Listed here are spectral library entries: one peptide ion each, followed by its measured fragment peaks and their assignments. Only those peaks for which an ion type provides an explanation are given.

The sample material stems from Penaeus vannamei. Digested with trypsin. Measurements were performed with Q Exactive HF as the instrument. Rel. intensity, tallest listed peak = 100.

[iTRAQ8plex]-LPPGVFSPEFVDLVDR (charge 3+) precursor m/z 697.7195
175.119,"29" <y1>;
252.133,"10" <internal-PPG>;
254.149,"4" <internal-PGV>;
290.145,"5" <y2>;
351.202,"21" <internal-PPGV>;
374.171,"8" <internal-PEF>;
389.215,"5" <y3>;
390.298,"8" <a1>;
418.294,"100" <b1>;
498.271,"8" <internal-PPGVF>;
502.298,"30" <y4>;
545.283,"6" <y9^2>;
585.303,"10" <internal-PPGVFS>;
617.323,"18" <y5>;
669.422,"23" <b4>;
716.395,"12" <y6>;
768.490,"23" <b5>;
863.461,"23" <y7>;
992.505,"12" <y8>;
1089.554,"32" <y9>;
1176.593,"9" <y10>;
1323.644,"5" <y11>
Reliability: confident

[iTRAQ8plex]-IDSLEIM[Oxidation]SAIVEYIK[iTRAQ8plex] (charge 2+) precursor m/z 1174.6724
136.076,"23" <imm. Y>;
229.118,"9" <internal-VE>;
305.208,"37" <cleaved tag>;
390.300,"16" <a1>;
418.293,"84" <b1>;
451.315,"100" <y1>;
533.320,"99" <b2>;
564.402,"24" <y2>;
602.338,"12" <b3-H2O>;
620.352,"33" <b3>;
705.442,"9" <a4>;
715.422,"13" <b4-H2O>;
727.462,"34" <y3>;
733.439,"32" <b4>;
834.480,"10" <a5>;
856.510,"16" <y4>;
862.480,"77" <b5>;
955.569,"21" <y5>;
975.568,"35" <b6>;
1058.596,"15" <b7-CH4SO>;
1068.655,"11" <y6>;
1280.656,"9" <b9>;
1329.742,"13" <b10-CH4SO>;
1393.741,"9" <b10>
Reliability: confident

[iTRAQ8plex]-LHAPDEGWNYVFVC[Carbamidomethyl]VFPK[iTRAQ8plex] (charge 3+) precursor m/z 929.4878
102.055,"15" <imm. E>;
136.076,"100" <imm. Y>;
418.293,"20" <b1>;
451.315,"41" <y1>;
548.369,"78" <y2>;
555.357,"15" <b2>;
596.810,"76" <b8-H2O^2>;
626.391,"18" <b3>;
662.832,"76" <b9^2>;
695.440,"21" <y3>;
744.364,"54" <b10^2>;
793.903,"16" <b11^2>;
1192.613,"54" <b8-H2O>
Reliability: confident

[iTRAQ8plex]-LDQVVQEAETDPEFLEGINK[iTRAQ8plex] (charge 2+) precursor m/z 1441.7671
199.107,"3" <internal-PE-CO>;
227.102,"12" <internal-PE>;
244.092,"3" <internal-DQ>;
305.210,"18" <cleaved tag>;
374.171,"8" <internal-PEF>;
390.299,"9" <a1>;
418.294,"45" <b1>;
451.315,"32" <y1>;
487.256,"3" <internal-PEFL>;
533.321,"100" <b2>;
548.332,"5" <y2-NH3>;
565.359,"35" <y2>;
616.298,"4" <internal-PEFLE>;
633.384,"8" <a3>;
661.380,"73" <b3>;
673.317,"4" <internal-PEFLEG>;
678.444,"5" <y3>;
732.453,"20" <a4>;
735.465,"29" <y4>;
760.449,"65" <b4>;
831.527,"6" <a5>;
846.499,"4" <y5-H2O>;
859.517,"45" <b5>;
864.509,"12" <y5>;
959.585,"3" <y6-H2O>;
977.591,"7" <y6>;
987.574,"24" <b6>;
1088.617,"3" <a7>;
1116.617,"24" <b7>;
1124.666,"7" <y7>;
1187.653,"13" <b8>;
1316.699,"11" <b9>;
1350.756,"35" <y9>;
1417.733,"3" <b10>;
1465.776,"3" <y10>;
1514.757,"5" <b11-H2O>;
1532.773,"24" <b11>
Reliability: confident